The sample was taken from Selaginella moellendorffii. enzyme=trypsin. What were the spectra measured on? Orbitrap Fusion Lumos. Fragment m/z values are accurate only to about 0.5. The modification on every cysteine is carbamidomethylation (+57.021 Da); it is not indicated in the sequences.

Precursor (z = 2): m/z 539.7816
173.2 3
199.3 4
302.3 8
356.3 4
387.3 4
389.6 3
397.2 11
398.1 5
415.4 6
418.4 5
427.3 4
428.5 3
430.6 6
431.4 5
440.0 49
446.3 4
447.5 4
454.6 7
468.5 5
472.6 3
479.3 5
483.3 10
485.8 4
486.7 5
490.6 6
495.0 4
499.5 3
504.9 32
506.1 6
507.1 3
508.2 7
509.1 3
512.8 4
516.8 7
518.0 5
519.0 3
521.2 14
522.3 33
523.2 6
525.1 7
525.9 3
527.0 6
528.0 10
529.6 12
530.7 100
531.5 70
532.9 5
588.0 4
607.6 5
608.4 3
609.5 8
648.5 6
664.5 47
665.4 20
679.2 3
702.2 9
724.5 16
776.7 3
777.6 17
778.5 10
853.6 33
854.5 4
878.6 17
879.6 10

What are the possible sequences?
SLTIGQM(+15.99)QGK
ID confidence: 0.99

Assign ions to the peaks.
a2	173.2
b3	302.3
b4-H2O	397.2
b4	415.4
y8++	440.0
y4	479.3
precursor-H2O++	530.7
y6	664.5
y6 iso1	665.4
y7	777.6
y7 iso1	778.5
y8	878.6
y8 iso1	879.6

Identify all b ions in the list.
b3 and b4.

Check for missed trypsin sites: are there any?
No.

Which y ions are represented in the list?
y4, y6, y7 and y8.